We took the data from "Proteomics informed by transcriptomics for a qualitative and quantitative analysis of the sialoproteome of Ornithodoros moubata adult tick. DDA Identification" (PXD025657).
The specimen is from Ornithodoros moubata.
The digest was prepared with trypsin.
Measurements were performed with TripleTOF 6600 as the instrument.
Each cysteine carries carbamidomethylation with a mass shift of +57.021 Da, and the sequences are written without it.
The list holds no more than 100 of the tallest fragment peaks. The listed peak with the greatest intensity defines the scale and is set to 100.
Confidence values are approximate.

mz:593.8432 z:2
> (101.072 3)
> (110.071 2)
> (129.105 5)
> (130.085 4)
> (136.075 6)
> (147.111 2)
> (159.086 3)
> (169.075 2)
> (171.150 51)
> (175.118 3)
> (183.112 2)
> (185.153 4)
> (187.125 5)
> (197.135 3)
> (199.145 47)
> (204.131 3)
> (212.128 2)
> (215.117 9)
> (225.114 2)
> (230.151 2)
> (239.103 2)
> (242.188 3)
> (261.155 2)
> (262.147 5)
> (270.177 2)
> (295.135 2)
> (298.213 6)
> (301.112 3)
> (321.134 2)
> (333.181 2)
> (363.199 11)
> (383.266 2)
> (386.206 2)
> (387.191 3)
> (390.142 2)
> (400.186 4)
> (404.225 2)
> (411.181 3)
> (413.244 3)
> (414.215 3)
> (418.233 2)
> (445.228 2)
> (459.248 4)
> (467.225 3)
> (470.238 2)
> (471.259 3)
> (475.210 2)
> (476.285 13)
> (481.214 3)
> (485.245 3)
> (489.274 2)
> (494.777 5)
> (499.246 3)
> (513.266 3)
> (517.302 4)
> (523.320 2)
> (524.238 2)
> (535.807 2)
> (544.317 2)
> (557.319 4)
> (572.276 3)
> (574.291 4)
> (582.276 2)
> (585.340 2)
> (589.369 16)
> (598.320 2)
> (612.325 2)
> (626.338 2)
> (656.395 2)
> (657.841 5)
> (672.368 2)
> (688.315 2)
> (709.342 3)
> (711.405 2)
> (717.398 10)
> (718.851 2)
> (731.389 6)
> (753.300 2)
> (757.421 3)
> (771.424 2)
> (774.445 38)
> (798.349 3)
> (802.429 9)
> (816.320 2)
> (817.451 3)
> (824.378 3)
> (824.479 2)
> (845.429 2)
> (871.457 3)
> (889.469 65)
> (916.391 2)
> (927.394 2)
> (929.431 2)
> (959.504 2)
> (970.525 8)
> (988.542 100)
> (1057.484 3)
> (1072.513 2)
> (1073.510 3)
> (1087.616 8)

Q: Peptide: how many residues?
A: Length: 11 residues.

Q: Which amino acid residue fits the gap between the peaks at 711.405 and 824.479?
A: The gap equals 113.074 and corresponds to leucine or isoleucine (L/I), which has a residue mass of 113.084.

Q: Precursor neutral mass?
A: 1185.672 Da [(m/z − 1.00728) × 2].

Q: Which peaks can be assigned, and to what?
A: {"y1": 175.118, "y2": 262.147, "y3": 363.199, "y4": 476.285, "y5": 589.369, "y7": 774.445, "y8": 889.469, "y9": 988.542, "y9^2+": 494.777, "y10": 1087.616, "y10^2+": 544.317, "b2": 199.145, "b3": 298.213, "b4": 413.244, "b6": 598.320, "b7": 711.405, "b8": 824.479, "y4-NH3": 459.248, "y7-NH3": 757.421, "y8-H2O": 871.457, "y9-H2O": 970.525, "a2": 171.150, "prec-NH3^2+": 585.340, "internal DGQ": 301.112, "internal VDGQ": 400.186, "imm Q": 101.072}

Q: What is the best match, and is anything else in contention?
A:
- VVVDGQLITSR: 99%